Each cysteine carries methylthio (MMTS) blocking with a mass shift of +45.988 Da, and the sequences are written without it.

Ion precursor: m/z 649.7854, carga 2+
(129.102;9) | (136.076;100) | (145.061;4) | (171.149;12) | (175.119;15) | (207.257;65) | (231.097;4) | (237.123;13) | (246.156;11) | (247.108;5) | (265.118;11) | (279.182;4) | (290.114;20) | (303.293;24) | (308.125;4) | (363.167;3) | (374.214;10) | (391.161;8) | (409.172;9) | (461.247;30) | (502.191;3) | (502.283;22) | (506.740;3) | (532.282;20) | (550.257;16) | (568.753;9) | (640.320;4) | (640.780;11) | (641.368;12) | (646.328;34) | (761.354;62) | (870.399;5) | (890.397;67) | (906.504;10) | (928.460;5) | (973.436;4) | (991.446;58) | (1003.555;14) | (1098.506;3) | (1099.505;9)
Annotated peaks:
- 136.076: imm. Y
- 145.061: b2
- 175.119: y1
- 231.097: int(TE)
- 237.123: int(YT-CO)
- 246.156: y2
- 247.108: int(YT-H2O)
- 265.118: int(YT)
- 290.114: b3-H2O
- 308.125: b3
- 374.214: y3
- 391.161: b4-H2O
- 409.172: b4
- 461.247: y4
- 532.282: y5
- 568.753: y10-H2O++
- 640.780: p-H2O++
- 646.328: y6
- 761.354: y7
- 890.397: y8
- 973.436: y9-H2O
- 991.446: y9
Proposed sequence: GSYTEDNASQAR
Conf.: 0.99
PTMs: none
Chemical formula: C51H79N17O23
Precursor error: +2.1 ppm
Intensity explained: 69%
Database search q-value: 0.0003
Protein's organism: Mus musculus
Measured neutral mass: 1297.556 Da
Termini: one end was not made by the enzyme

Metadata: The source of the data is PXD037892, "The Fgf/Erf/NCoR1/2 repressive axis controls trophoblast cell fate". Organism: Mus musculus. The sample: strain: TSGFP trophoblast stem cell line; material: trophoblast stem cells; genotype: Tbl1x-3xFlag overexpression; treatment: PD0325901; dose: 3 µM; extract: anti-FLAG co-immunoprecipitation of nuclear extract, on-bead digest; method: Q Exactive HF. The peptides come from proteins digested with trypsin. The technique used to fragment the peptides was HCD.